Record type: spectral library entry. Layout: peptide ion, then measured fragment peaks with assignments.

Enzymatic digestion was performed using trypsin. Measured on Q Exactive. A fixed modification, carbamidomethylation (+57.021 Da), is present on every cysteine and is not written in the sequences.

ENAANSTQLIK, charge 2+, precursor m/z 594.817
101.07,97 = imm(Q)
102.06,243 = a1
110.07,770
129.07,78
129.10,303 = y1-H2O
130.09,494 = y1-NH3
136.08,128
143.08,81 = int(AA)
147.11,558 = y1
157.06,87
158.09,89 = int(NA-CO)
171.08,87
181.06,275
186.09,145 = int(NA)
198.09,70
199.07,257
202.08,123 = int(NS)
209.06,144
209.10,146
212.10,90 = int(TQ-H2O)
216.10,94 = a2
226.08,999 = b2-H2O
227.07,91 = b2-NH3
230.11,161 = int(TQ)
242.15,78 = int(QL)
244.09,496 = b2
252.10,551
257.12,92 = int(NAA)
260.20,237 = y2
269.12,356
273.14,123
278.11,69
285.01,135
285.12,116
297.12,842 = b3-H2O
299.14,115 = int(STQ-H2O)
301.13,166
315.13,175 = b3
317.15,179 = int(STQ)
323.14,286
341.15,72
343.20,132 = int(TQL)
354.16,136
368.16,94 = b4-H2O
372.17,86
373.28,232 = y3
400.16,69
413.18,107
430.23,156 = int(STQL)
431.19,136 = int(NSTQ)
484.32,128 = y4-NH3
501.34,68 = y4
509.23,128
527.25,131
544.28,231
602.39,229 = y5
689.42,399 = y6
709.13,97
737.33,110
786.44,223 = y7-NH3
803.46,620 = y7
857.47,72 = y8-NH3
874.50,380 = y8
945.53,151 = y9
P(correct): 0.99